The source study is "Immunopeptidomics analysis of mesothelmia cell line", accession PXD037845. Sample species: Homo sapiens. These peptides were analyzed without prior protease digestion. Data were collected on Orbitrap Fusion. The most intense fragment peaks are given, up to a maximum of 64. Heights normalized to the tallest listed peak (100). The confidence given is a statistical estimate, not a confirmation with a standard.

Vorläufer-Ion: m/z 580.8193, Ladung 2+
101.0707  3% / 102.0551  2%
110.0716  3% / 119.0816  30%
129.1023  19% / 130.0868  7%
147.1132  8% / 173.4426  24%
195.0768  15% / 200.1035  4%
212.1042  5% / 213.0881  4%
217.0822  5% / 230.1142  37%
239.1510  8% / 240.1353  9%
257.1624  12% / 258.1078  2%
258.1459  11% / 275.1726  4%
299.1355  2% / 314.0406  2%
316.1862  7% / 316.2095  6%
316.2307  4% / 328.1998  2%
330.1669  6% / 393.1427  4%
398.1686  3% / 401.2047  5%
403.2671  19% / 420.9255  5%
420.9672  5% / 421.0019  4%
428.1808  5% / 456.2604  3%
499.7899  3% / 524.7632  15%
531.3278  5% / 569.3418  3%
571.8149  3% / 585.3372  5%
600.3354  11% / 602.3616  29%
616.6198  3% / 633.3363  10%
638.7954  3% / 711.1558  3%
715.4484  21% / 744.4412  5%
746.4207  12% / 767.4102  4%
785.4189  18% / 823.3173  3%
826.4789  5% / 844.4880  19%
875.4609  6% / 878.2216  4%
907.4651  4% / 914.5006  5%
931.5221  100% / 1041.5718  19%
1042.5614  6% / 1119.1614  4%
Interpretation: TQSEIAQKQK (prob. 99%)
Mods: none
Chemical formula: C48H85N15O18
Explained intensity: 61%
Bonds covered: 8 of 9
Protein: Alpha-parvin (PARVA, Q9NVD7)
Protein positions: 147-156
Taxon: Homo sapiens
Observed mass: 1159.624 Da
Labelled peaks:
Imm-Q 101.0707
Imm-E 102.0551
y1-18 129.1023
y1-17 130.0868
y1 147.1132
internal AQ 200.1035
b2-18 212.1042
b2-17 213.0881
internal SE 217.0822
b2 230.1142
y2-18 257.1624
y2-17 258.1459
y2 275.1726
b3-18 299.1355
internal AQK 328.1998
internal SEI 330.1669
internal SEIA 401.2047
y3 403.2671
b4-18 428.1808
internal AQKQ 456.2604
y4 531.3278
prec-18(2+) 571.8149
y5-17 585.3372
y5 602.3616
y6 715.4484
y7-18 826.4789
y7 844.4880
y8-17 914.5006
y8 931.5221
y9-18 1041.5718
y9-17 1042.5614